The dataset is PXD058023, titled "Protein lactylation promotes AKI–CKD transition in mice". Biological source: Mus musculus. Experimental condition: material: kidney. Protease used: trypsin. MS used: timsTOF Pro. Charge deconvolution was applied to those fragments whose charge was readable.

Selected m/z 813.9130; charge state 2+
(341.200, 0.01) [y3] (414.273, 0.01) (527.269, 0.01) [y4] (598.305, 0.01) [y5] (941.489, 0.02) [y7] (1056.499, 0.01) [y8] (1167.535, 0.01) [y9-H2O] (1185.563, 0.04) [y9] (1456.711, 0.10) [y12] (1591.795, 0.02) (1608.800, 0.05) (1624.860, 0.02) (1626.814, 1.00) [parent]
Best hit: GITGIEDK(hib)EAWHGK
Confidence: high
Next best: none close
Modifications: hydroxyisobutyrylation on K8; Matched intensity: 92%; Backbone bonds with an ion: 7 of 13; Protein match: Transketolase (Tkt, P40142); Neutral mass: 1625.811 Da; Order not fixed by the main ion series: G1-I2, T3-I5, K8-E9, H12-K14